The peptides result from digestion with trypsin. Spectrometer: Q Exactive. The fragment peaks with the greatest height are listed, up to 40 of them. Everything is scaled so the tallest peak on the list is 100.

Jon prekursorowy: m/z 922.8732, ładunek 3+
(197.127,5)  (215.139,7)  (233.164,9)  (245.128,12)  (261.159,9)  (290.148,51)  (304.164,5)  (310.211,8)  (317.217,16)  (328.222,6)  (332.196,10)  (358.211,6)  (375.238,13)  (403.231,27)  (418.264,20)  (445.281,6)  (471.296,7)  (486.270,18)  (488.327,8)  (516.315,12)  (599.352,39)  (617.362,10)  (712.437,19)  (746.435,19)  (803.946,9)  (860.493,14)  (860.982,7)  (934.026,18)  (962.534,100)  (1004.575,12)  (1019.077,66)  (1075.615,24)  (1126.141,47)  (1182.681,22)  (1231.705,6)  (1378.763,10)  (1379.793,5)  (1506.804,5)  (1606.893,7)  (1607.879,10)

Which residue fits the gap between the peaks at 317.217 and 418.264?
Peak-to-peak difference 101.047; matches threonine (T), residue mass 101.048.

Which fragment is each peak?
- y3 +GLK, 317.217
- y4 +T, 418.264
- y10, 1004.575
- y12 +AR, 1231.705
- y14++ +IF, 746.435
- y15++ +D, 803.946
- y16++ +I, 860.493
- y17++ +F, 934.026
- y18++ +G, 962.534
- y19++ +L, 1019.077
- y20++ +I, 1075.615
- y21++ +T, 1126.141
- y22++ +L, 1182.681
- b3 +AAF, 290.148
- b4 +L, 403.231
- b5 +L, 516.315
- b6 +T, 617.362
- b6-H2O, 599.352
- b7-H2O, 712.437
- a4, 375.238
- int(LT-H2O), 197.127
- int(LT), 215.139
- int(FL-CO), 233.164
- int(FL), 261.159
- int(LLT-H2O), 310.211
- int(LLT), 328.222
- int(AFL), 332.196
- int(AFLL), 445.281

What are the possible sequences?
1. AAFLLTILGFIDIFARPTAGFITGLK [99%]

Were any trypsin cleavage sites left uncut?
None.